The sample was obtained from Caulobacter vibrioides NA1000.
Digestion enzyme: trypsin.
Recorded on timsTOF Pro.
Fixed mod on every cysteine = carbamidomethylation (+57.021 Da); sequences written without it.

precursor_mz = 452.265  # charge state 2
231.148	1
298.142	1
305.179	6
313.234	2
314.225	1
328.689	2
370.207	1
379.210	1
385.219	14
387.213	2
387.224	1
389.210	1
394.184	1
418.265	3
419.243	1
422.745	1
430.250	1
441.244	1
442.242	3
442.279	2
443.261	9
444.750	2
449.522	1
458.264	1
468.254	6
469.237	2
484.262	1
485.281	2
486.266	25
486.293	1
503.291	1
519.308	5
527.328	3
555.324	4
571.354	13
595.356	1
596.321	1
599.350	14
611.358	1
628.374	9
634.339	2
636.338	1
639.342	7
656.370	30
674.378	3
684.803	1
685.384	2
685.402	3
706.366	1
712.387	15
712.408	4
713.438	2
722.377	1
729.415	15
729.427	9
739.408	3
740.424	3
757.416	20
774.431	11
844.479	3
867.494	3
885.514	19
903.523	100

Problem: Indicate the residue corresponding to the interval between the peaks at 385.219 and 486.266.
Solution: The residue mass of threonine (T) is 101.048, which matches the gap of 101.047.

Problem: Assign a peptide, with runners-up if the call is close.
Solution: RIDTLGTK
Reliability: very strong, 99%
Runners-up: nothing close

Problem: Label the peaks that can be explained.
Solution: {"305.179": "y3", "328.689": "b6 2+", "370.207": "b7-H2O 2+", "379.210": "b7 2+", "385.219": "b3", "418.265": "y4", "443.261": "precursor-H2O 2+", "468.254": "b4-H2O", "469.237": "b4-NH3", "486.266": "b4", "519.308": "y5", "571.354": "a5", "599.350": "b5", "628.374": "a6", "634.339": "y6", "639.342": "b6-NH3", "656.370": "b6", "729.415": "y7-H2O", "729.427": "a7", "739.408": "b7-H2O", "757.416": "b7", "903.523": "precursor"}